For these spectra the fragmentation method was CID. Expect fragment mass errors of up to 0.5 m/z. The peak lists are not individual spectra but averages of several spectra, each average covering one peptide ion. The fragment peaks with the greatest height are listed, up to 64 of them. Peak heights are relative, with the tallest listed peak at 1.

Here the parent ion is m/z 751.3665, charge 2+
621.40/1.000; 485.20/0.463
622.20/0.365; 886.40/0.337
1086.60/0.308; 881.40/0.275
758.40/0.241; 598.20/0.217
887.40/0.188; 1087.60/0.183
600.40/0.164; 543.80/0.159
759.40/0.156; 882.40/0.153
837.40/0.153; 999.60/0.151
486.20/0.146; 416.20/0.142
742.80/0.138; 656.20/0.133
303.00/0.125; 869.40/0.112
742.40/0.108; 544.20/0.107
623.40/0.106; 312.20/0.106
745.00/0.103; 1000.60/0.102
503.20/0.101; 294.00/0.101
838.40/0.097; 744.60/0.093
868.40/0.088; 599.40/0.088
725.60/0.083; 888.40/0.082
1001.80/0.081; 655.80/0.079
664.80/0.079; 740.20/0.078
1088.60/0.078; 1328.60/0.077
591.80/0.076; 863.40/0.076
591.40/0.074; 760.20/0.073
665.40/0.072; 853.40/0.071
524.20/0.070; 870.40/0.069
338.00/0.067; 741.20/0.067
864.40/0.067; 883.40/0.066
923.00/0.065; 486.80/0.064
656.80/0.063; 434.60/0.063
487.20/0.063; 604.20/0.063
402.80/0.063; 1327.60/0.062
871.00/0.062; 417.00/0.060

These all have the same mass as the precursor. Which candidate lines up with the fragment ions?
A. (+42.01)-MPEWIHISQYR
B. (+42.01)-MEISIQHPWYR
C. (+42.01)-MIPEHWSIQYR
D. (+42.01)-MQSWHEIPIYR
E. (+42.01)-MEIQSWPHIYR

B: (+42.01)-MEISIQHPWYR. Series b and y, matched ions: 4 for A, 17 for B, 5 for C, 5 for D and 11 for E.

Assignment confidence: near certain
Annotated peaks: 303.00 [b2] | 416.20 [b3] | 485.20 [b4-18] | 486.20 [b4-18 13C] | 503.20 [b4] | 524.20 [y3] | 543.80 [y8(2+)] | 591.40 [y9-18(2+)] | 600.40 [y9(2+)] | 621.40 [y4] | 742.40 [precursor-18(2+)] | 758.40 [y5] | 853.40 [a7] | 863.40 [b7-18] | 868.40 [y6-18] | 869.40 [y6-17] | 870.40 [y6-17 13C] | 881.40 [b7] | 882.40 [b7 13C] | 886.40 [y6] | 887.40 [y6 13C] | 999.60 [y7] | 1000.60 [y7 13C] | 1086.60 [y8] | 1087.60 [y8 13C] | 1327.60 [b10] | 1328.60 [y10]